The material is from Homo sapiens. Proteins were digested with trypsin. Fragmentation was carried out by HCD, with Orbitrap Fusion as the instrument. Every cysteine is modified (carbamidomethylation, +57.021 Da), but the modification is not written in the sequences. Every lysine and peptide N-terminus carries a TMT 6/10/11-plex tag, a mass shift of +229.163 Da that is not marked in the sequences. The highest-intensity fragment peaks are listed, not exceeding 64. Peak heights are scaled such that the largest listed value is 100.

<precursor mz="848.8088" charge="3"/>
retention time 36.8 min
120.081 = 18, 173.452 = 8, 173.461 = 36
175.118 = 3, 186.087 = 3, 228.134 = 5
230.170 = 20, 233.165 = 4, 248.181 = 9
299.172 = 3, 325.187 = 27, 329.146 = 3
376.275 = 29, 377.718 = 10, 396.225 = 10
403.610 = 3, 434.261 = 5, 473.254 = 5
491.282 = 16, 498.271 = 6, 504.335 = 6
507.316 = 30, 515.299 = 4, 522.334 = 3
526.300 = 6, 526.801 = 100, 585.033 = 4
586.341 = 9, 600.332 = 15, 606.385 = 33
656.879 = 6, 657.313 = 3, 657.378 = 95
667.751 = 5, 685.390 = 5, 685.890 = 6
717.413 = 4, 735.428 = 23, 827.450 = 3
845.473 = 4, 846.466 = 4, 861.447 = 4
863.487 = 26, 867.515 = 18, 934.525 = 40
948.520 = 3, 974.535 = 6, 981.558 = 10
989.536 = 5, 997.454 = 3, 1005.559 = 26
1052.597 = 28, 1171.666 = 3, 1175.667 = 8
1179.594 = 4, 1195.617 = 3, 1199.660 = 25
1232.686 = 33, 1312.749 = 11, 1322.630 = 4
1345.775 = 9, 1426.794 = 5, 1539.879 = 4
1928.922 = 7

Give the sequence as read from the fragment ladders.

The precursor at m/z 848.8088, charge 3+, has a neutral mass of 2543.405 Da.

The y series goes from the C-terminus, and its starting value is water plus a proton (19.018):
y1 376.275: +357.257 = K(+229.16)
y2 507.316: +131.041 = M
y3 606.385: +99.069 = V
y4 735.428: +129.043 = E
y5 863.487: +128.059 = Q
y6 934.525: +71.038 = A
y7 1005.559: +71.034 = A
y9 1175.667: +170.108 = a gap that could be A + V, or G + L/I
y10 1232.686: +57.019 = G
y11 1345.775: +113.089 = L/I
Mass difference, last y ion to MH+: 1198.64 = unidentified residues

b ions: N-terminus first, starting mass one proton (1.007):
b(n) 473.254: +472.247 = a gap that could be D + Q, or E + N, or G + W, after taking off the terminal +229.16
b(n) 586.341: +113.087 = L/I
b(n) 657.378: +71.037 = A
b(n) 867.515: +210.137 = a gap that could be L/I + P
b(n) 981.558: +114.043 = N
b(n) 1052.597: +71.039 = A
b(n) 1199.660: +147.063 = F
b(n) 1312.749: +113.089 = L/I
b(n) 1426.794: +114.045 = a gap consistent with N, or G + G
b(n) 1539.879: +113.085 = L/I

Between the cleavages of b 1426.794 and y 1175.667, by the precursor mass: 57.04 = G

Partial sequence: (472.247 Da)LA(210.137 Da)NAFLGGLAAQEVMK. L = Leu or Ile.

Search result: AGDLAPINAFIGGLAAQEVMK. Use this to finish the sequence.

The gap of 472.247 is [+229.1629]-AGD, calculated 472.248.
The gap of 210.137 is PI, calculated 210.137.
The whole peptide comes to 2543.419 Da, against 2543.405 measured.

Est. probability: 0.90
Annotation: 120.081 immonium F, 186.087 internal NA, 228.134 internal IN, 230.170 intact tag, 299.172 internal INA, 325.187 internal PIN, 329.146 internal AQE, 376.275 y1+, 396.225 internal APIN, 473.254 b3+, 507.316 y2+, 586.341 b4+, 606.385 y3+, 657.378 b5+, 717.413 y4-H2O+, 735.428 y4+, 845.473 y5-H2O+, 846.466 y5-NH3+, 863.487 y5+, 867.515 b7+, 934.525 y6+, 981.558 b8+, 1005.559 y7+, 1052.597 b9+, 1171.666 a10+, 1175.667 y9+, 1199.660 b10+, 1232.686 y10+, 1312.749 b11+, 1345.775 y11+, 1426.794 b13+, 1539.879 b14+